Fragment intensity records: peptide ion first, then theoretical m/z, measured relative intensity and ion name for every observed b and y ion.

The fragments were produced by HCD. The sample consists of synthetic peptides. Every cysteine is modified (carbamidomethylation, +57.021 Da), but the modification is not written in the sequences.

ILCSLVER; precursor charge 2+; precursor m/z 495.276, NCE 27
175.119 30 "y1"
227.175 210 "b2"
304.162 30 "y2"
382.192 140 "y6^2+"
387.206 60 "b3"
403.230 60 "y3"
438.734 80 "y7^2+"
516.314 70 "y4"
603.346 290 "y5"
763.377 999 "y6"
876.461 180 "y7"

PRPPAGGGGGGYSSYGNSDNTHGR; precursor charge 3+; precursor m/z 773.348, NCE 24
232.140 250 "y2"
254.161 500 "b2"
556.268 250 "b13^2+"
560.742 500 "y10^2+"
599.784 250 "b14^2+"
786.349 250 "y7"
900.392 250 "y8"
957.413 999 "y9"
1032.941 500 "y22^2+"

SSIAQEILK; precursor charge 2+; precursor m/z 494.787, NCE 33
147.113 140 "y1"
175.071 160 "b2"
260.197 130 "y2"
288.155 50 "b3"
359.193 20 "b4"
373.281 90 "y3"
407.755 20 "y7^2+"
502.324 110 "y4"
630.382 220 "y5"
701.419 999 "y6"
814.503 260 "y7"
901.535 30 "y8"

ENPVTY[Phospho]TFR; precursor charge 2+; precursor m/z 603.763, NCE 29
175.119 60 "y1"
244.093 110 "b2"
322.187 30 "y2"
341.146 20 "b3"
423.235 50 "y3"
433.694 10 "y6^2+"
482.220 999 "y7^2+"
666.265 170 "y4"
767.312 679 "y5"
866.381 160 "y6"
963.434 509 "y7"
1077.476 40 "y8"

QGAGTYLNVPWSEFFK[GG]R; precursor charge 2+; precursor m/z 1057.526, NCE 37
175.119 120 "y1"
186.087 40 "b2"
257.124 30 "b3"
314.146 10 "b4"
417.257 30 "y2"
564.325 40 "y3"
691.341 10 "b7"
711.394 120 "y4"
840.436 40 "y5"
927.468 70 "y6"
1113.548 70 "y7"
1210.600 999 "y8"
1309.669 130 "y9"
1423.712 160 "y10"
1536.796 80 "y11"
1699.859 30 "y12"
1857.928 10 "y14"

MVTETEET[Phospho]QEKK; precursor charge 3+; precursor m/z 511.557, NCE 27
147.113 70 "y1"
231.116 190 "b2"
275.208 70 "y2"
404.250 20 "y3"
532.309 20 "y4"
536.732 150 "y8^2+"
562.254 20 "b5"
601.253 70 "y9^2+"
651.777 999 "y10^2+"
701.311 360 "y11^2+"
713.323 30 "y5"
842.366 20 "y6"
971.408 30 "y7"
1072.456 130 "y8"

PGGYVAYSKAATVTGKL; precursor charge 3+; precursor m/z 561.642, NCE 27
132.102 154 "y1"
155.081 230 "b2"
212.103 179 "b3"
260.197 179 "y2"
317.218 205 "y3"
375.166 359 "b4"
418.266 256 "y4"
444.779 77 "y9^2+"
474.235 384 "b5"
488.295 128 "y10^2+"
497.753 128 "b10^2+"
533.272 102 "b11^2+"
545.272 538 "b6"
569.827 154 "y11^2+"
583.796 26 "b12^2+"
605.346 282 "y12^2+"
618.382 179 "y6"
633.330 26 "b13^2+"
654.880 282 "y13^2+"
683.854 77 "b14^2+"
689.419 307 "y7"
708.335 307 "b7"
712.364 154 "b15^2+"
736.411 77 "y14^2+"
760.456 435 "y8"
764.922 333 "y15^2+"
793.433 999 "y16^2+"
795.367 128 "b8"
888.551 51 "y9"
923.462 51 "b9"
975.583 128 "y10"
1065.536 26 "b11"
1138.647 77 "y11"
1209.684 51 "y12"

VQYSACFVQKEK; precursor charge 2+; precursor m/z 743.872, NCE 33
147.113 90 "y1"
228.134 999 "b2"
276.155 80 "y2"
391.198 100 "b3"
404.250 180 "y3"
469.742 30 "y7^2+"
505.260 40 "y8^2+"
532.309 180 "y4"
548.776 70 "y9^2+"
549.267 40 "b5"
630.308 250 "y10^2+"
631.377 120 "y5"
694.337 100 "y11^2+"
778.446 120 "y6"
856.366 60 "b7"
938.476 200 "y7"
1009.514 210 "y8"
1096.546 430 "y9"
1259.609 789 "y10"

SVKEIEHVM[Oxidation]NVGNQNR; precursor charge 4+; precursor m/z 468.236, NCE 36
175.119 509 "y1"
187.108 240 "b2"
289.162 260 "y2"
308.171 40 "b8^3+"
412.219 569 "b7^2+"
417.220 360 "y3"
444.245 170 "b4"
461.753 220 "b8^2+"
531.263 569 "y4"
535.271 490 "b9^2+"
557.329 50 "b5"
588.285 999 "y5"
592.292 290 "b10^2+"
686.372 130 "b6"
823.431 210 "b7"
922.499 120 "b8"

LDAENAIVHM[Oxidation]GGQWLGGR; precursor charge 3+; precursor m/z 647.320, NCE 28
175.119 20 "y1"
229.118 559 "b2"
289.162 100 "y3"
300.155 130 "b3"
402.246 70 "y4"
429.198 70 "b4"
557.764 300 "y10^2+"
588.325 80 "y5"
607.298 290 "y11^2+"
614.278 30 "b6"
663.840 350 "y12^2+"
699.359 290 "y13^2+"
716.384 20 "y6"
756.380 549 "y14^2+"
773.405 30 "y7"
820.902 350 "y15^2+"
826.398 20 "b15^2+"
830.427 210 "y8"
856.420 999 "y16^2+"
913.934 759 "y17^2+"
977.462 130 "y9"
1114.521 160 "y10"
1213.589 110 "y11"
1326.674 20 "y12"

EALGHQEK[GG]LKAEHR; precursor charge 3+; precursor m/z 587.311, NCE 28
175.119 180 "y1"
201.087 240 "b2"
312.178 150 "y2"
314.171 50 "b3"
320.680 70 "y5^2+"
371.193 50 "b4"
441.220 70 "y3"
498.291 120 "y7^2+"
504.249 40 "b8^2+"
508.251 60 "b5"
512.258 310 "y4"
562.812 140 "y8^2+"
624.838 60 "b10^2+"
626.841 270 "y9^2+"
640.353 160 "y5"
695.371 340 "y10^2+"
723.882 999 "y11^2+"
724.878 220 "b12^2+"
753.437 70 "y6"
780.424 390 "y12^2+"
793.408 130 "b13^2+"
815.942 40 "y13^2+"
1120.575 50 "b9"

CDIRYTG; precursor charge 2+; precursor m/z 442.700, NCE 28
177.087 280 "y2"
273.129 100 "b4^2+"
276.065 500 "b2"
354.660 130 "b5^2+"
496.251 370 "y4"
545.250 300 "b4"
609.336 999 "y5"
708.313 310 "b5"
724.362 749 "y6"

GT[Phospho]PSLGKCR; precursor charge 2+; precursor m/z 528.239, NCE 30
175.119 50 "y1"
239.043 20 "b2"
317.179 10 "y5^2+"
335.150 30 "y2"
360.695 40 "y6^2+"
409.221 999 "y7^2+"
463.245 20 "y3"
520.266 200 "y4"
633.350 110 "y5"
720.382 230 "y6"
817.435 140 "y7"

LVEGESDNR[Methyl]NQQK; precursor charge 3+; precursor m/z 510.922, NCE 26
213.160 110 "b2"
401.220 30 "y6^2+"
502.249 30 "y8^2+"
566.771 10 "y9^2+"
595.281 190 "y10^2+"
659.803 999 "y11^2+"
709.337 170 "y12^2+"